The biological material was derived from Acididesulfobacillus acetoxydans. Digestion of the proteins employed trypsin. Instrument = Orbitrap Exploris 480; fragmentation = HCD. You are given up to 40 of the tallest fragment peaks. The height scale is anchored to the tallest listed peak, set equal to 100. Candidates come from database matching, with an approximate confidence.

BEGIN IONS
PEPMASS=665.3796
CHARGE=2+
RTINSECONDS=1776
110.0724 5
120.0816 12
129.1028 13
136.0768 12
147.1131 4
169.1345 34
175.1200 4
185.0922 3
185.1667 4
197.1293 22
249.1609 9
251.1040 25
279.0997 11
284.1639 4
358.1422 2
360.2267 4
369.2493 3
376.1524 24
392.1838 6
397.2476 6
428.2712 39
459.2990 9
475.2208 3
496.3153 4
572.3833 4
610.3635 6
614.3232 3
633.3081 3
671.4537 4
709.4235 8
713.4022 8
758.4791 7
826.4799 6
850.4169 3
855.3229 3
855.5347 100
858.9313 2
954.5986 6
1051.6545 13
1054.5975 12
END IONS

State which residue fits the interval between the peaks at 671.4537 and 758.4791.
Observed 87.0254, residue mass 87.0320, matched to serine (S).

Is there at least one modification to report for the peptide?
The answer is no.

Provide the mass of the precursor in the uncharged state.
(m/z − 1.00728) × 2 = 1328.745 Da.

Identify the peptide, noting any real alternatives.
DYPVPSVIVNVK - 99%

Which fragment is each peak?
129.1028 → y1-H2O
136.0768 → imm Y
147.1131 → y1
169.1345 → int(PV-CO)
185.0922 → int(PS)
197.1293 → int(PV)
251.1040 → a2
279.0997 → b2
284.1639 → int(VPS)
358.1422 → b3-H2O
360.2267 → y3
376.1524 → b3
397.2476 → int(PSVI)
428.2712 → y8^2
459.2990 → y4
475.2208 → b4
496.3153 → int(PSVIV)
572.3833 → y5
610.3635 → int(PSVIVN)
671.4537 → y6
758.4791 → y7
855.5347 → y8
954.5986 → y9
1051.6545 → y10
Probable co-eluting peptide: YIDLIVNPEVR [z=2] - y1 175.1200, b3 392.1838, y6 713.4022, y7 826.4799, y9 1054.5975